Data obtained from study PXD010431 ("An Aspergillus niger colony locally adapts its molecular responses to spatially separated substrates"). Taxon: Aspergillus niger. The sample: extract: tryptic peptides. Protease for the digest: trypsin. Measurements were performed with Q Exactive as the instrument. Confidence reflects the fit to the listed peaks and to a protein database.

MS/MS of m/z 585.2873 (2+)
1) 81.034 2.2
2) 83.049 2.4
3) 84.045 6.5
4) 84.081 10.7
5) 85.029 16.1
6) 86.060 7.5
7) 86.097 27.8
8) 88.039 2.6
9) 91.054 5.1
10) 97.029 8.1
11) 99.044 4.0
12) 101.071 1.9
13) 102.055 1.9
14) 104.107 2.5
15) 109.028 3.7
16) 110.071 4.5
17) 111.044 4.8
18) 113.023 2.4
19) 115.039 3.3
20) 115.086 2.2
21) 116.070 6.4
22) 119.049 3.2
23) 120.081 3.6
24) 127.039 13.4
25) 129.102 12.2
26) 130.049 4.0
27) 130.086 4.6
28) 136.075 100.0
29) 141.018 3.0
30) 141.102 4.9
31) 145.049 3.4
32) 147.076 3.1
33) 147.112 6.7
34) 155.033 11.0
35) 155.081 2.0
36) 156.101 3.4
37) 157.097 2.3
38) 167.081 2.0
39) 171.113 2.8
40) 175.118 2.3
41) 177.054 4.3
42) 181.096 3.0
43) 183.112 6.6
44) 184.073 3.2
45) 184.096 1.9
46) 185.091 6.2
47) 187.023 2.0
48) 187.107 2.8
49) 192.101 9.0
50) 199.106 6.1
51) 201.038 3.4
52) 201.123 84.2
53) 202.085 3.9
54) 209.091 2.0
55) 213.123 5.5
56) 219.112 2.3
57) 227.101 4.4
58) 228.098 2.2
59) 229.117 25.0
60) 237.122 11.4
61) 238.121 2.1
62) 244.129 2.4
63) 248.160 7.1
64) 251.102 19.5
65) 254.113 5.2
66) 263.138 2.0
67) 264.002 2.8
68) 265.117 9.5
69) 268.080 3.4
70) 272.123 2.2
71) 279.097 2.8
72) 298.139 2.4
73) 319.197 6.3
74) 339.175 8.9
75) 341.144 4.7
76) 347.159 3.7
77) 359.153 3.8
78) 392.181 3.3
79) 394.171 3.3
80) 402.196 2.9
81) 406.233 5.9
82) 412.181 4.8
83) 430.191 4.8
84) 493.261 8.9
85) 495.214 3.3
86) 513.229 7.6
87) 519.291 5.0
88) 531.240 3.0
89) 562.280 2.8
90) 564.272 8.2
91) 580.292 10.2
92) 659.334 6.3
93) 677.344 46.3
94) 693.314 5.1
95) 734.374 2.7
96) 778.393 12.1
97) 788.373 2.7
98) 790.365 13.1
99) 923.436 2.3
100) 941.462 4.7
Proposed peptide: DLYTPSSSATK (secure)
Modified residues: none
Intensity explained: 61%
Stretches of unproven order: D1-L2
Annotated peaks: imm K-NH3 = 84.081; imm L/I = 86.097; a1 = 88.039; y1-H2O = 129.102; y1-NH3 = 130.086; imm Y = 136.075; y1 = 147.112; internal PS-CO = 157.097; internal PS-H2O = 167.081; internal TP-CO = 171.113; internal TP-H2O = 181.096; internal PS = 185.091; internal TP = 199.106; a2 = 201.123; b2 = 229.117; internal YT-CO = 237.122; y2 = 248.160; internal PSS-H2O = 254.113; internal YT = 265.117; internal PSS = 272.123; y3 = 319.197; y7++ = 339.175; internal PSSS = 359.153; b3 = 392.181; y4 = 406.233; internal PSSSA = 430.191; y5 = 493.261; internal PSSSAT = 531.240; y6-H2O = 562.280; y6 = 580.292; y7-H2O = 659.334; y7 = 677.344; y8 = 778.393; y9-H2O = 923.436; y9 = 941.462